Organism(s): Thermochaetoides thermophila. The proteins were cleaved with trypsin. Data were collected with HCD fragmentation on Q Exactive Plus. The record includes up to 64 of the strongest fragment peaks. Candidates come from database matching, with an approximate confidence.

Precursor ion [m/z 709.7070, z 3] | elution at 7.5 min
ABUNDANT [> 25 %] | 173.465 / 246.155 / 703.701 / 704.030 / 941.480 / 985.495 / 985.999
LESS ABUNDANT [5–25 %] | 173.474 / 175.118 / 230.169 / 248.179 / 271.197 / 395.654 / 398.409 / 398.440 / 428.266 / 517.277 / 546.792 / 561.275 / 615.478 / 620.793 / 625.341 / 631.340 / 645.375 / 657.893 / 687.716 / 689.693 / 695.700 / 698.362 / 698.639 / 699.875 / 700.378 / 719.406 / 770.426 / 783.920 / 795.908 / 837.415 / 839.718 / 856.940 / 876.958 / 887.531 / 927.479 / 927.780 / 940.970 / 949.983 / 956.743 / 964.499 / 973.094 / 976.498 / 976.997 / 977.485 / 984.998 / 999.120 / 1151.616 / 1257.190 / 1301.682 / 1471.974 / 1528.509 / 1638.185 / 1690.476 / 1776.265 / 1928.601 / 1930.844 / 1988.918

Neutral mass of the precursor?
Computed: 2126.099 Da. Method: (m/z − 1.00728) × 3.

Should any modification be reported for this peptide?
Yes, the peptide is modified: a TMT 6/10/11-plex tag on the N-terminus and a TMT 6/10/11-plex tag on K2.

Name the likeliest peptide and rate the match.
(+229.16)-NK(+229.16)GEQHREEWEAR
Estimated confidence: 98%
Not ruled out: n/a

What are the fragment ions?
y1 (175.118), tag ion (230.169), y2 (246.155), y4 (561.275), y9^2 (620.793), p-H2O^3 (703.701), p-NH3^3 (704.030), b9^2 (783.920), b10^2 (876.958), b4 (887.531), b11^2 (941.480), b12^2 (976.997)

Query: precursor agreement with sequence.
-1.5 ppm, based on a calculated m/z of 709.7080.

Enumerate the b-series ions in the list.
b4, b9, b10, b11 and b12.

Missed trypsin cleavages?
2 (after K2 and R7).